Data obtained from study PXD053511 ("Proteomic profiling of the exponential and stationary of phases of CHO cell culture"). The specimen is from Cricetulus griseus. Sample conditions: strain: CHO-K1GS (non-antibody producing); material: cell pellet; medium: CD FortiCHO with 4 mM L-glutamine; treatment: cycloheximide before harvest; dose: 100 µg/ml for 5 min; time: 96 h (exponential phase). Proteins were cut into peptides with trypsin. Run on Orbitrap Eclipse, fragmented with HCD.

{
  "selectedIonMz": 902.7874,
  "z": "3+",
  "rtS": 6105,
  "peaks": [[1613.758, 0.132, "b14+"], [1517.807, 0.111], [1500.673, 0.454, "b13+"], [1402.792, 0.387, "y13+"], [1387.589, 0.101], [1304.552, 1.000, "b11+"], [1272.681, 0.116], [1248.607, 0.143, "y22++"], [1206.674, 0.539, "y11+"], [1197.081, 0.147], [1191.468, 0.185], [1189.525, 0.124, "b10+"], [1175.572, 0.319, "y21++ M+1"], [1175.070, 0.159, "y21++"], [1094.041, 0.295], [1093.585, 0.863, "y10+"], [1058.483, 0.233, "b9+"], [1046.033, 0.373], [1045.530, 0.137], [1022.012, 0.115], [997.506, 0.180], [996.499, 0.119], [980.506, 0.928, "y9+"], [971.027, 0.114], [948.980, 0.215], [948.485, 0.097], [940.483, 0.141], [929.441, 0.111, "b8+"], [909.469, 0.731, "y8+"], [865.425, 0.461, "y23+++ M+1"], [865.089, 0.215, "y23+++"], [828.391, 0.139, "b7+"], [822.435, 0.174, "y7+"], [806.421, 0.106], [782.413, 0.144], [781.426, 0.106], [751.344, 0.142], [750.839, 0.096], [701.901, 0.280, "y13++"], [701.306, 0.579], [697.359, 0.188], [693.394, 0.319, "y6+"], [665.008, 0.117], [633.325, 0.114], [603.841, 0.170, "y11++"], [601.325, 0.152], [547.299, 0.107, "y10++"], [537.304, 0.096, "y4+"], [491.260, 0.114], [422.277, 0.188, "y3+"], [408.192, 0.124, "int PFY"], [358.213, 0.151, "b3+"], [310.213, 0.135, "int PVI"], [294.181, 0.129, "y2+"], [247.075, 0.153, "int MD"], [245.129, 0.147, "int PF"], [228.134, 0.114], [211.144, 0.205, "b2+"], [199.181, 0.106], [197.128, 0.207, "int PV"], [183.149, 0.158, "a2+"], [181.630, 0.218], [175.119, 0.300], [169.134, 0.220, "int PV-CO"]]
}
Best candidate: IPFYGSYTEMDPVIIASEGVDKFK 0.95
Calculated monoisotopic mass: 2705.3299 Da
Precursor error: +3.9 ppm
Intensity explained: 66%
Stretches of unproven order: Y4-Y7, P12-V13, G19-V20, F23-K24